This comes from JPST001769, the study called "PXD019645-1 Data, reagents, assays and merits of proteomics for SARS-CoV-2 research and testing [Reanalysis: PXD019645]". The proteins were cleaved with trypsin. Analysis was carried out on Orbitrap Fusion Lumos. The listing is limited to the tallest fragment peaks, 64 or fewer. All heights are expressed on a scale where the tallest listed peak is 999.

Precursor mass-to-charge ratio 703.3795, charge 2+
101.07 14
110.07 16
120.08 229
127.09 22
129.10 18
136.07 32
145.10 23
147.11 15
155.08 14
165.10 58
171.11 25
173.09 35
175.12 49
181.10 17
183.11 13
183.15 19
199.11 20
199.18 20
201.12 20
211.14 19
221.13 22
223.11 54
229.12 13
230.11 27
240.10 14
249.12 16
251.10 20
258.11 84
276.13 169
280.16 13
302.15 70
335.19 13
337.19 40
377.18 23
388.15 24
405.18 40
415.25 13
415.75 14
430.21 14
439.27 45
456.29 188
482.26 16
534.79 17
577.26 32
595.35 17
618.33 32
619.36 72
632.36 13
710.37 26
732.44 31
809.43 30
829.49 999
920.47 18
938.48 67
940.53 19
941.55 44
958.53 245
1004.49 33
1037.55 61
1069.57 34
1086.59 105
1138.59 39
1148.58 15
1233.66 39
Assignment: ATFQEPLYPALR (prob. 99%)
Modifications: none
Molecular formula: C66H100N16O18
Calculated monoisotopic mass: 1404.7402 Da
Precursor error: +3.1 ppm
Intensity explained: 76%
Bond coverage: 8 of 11
Precursor neutral mass: 1404.744 Da
Assigned peaks: y7+ = 829.49 | y8+ = 958.53 | imm. F = 120.08 | y4+ = 456.29 | int. FQ = 276.13 | y9+ = 1086.59 | int. QE = 258.11 | y5+ = 619.36 | b3-H2O+ = 302.15 | y1+ = 175.12 | y4-NH3+ = 439.27 | int. FQE = 405.18 | y10+ = 1233.66 | b2+ = 173.09 | y9-NH3+ = 1069.57 | imm. Y = 136.07 | b5+ = 577.26 | y6+ = 732.44 | int. QE-CO = 230.11 | int. TFQ = 377.18 | a2+ = 145.10 | int. TF-CO = 221.13 | int. PL-CO = 183.15 | int. PL = 211.14 | y9-H2O++ = 534.79 | int. TF = 249.12 | b4-H2O+ = 430.21 | imm. Q = 101.07 | b2-H2O+ = 155.08 | y7++ iso1 = 415.75 | int. QE-H2O = 240.10 | y7++ = 415.25